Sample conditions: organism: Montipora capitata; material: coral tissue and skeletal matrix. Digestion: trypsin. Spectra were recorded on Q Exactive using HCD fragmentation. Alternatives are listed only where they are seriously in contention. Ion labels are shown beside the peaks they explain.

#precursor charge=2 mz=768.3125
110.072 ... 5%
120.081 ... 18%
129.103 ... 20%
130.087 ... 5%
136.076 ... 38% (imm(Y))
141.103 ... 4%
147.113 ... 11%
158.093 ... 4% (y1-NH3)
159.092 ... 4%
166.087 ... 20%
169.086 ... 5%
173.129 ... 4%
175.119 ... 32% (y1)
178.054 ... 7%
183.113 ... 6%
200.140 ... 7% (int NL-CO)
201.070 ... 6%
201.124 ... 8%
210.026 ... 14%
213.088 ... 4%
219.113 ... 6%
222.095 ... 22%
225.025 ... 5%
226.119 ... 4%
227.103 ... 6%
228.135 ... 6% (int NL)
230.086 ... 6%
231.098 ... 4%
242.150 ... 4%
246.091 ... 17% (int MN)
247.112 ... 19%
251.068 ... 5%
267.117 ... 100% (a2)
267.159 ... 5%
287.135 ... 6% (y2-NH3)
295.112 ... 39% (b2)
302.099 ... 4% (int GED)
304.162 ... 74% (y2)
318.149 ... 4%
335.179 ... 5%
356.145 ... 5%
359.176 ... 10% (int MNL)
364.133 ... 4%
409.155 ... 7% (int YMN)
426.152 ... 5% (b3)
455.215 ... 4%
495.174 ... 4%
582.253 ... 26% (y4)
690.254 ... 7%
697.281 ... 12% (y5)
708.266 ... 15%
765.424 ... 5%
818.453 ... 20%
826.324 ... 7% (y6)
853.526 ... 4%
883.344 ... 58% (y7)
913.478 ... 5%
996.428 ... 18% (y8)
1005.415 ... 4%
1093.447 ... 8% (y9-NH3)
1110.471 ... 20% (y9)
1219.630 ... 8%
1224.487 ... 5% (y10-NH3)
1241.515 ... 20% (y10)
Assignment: MYMNLGEDYDER [almost certain]
Elemental formula: C64H94N16O24S2
Precursor mass error: +2.4 ppm
Share of listed intensity explained: 62%
Backbone bonds with an ion: 9 of 11
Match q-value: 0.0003